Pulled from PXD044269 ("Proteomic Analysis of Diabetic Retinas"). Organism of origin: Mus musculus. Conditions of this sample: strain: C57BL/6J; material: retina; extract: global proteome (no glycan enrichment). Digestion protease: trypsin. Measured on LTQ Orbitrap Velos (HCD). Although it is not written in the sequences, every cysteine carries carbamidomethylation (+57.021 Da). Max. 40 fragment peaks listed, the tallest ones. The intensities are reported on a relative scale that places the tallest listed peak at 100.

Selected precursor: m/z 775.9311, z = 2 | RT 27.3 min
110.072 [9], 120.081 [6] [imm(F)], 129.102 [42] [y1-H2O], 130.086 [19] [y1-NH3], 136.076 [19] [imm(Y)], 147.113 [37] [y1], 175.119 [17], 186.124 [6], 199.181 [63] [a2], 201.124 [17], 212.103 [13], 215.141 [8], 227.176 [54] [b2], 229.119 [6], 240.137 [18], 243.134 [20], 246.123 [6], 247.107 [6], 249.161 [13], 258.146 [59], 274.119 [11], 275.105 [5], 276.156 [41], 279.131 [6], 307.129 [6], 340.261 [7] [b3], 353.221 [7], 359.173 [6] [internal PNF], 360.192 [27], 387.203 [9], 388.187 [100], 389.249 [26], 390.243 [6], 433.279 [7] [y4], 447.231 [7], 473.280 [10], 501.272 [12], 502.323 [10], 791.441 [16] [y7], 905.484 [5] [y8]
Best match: IILYE[+14.0157]NPNFTGKK
Posterior probability: 85%
Mods: methylation on E5 | Formula: C73H115N17O20 | Theoretical neutral mass: 1549.8504 Da | Precursor mass error: -1.8 ppm | Backbone bonds with an ion: 6 of 12 | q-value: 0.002 | Protein match: Beta-crystallin B2 (Crybb2, P62696) | Protein positions: 109-121 | Precursor neutral mass: 1549.848 Da